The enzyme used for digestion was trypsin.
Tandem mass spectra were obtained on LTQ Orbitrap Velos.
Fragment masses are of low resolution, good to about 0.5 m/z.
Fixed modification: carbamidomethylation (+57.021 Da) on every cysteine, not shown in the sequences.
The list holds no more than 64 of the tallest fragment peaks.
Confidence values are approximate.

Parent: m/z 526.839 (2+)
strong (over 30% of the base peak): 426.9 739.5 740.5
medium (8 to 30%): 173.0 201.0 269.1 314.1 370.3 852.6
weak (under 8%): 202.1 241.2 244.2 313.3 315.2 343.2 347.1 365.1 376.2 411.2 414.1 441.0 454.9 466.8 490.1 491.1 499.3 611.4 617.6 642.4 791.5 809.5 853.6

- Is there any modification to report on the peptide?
  None to report.

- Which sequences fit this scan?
  SLLPLSVVPK
Probability correct: 0.99
Lower-ranked matches: none in contention

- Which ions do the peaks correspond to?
  244.2 = y2 | 343.2 = y3 | 642.4 = y6 | 739.5 = y7 | 370.3 = y7(2+) | 852.6 = y8 | 426.9 = y8(2+) | 201.0 = b2 | 314.1 = b3 | 411.2 = b4 | 611.4 = b6 | 809.5 = b8 | 791.5 = b8-18 | 173.0 = a2 | 740.5 = y7 13C | 853.6 = y8 13C

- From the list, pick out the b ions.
  b2, b3, b4, b6 and b8.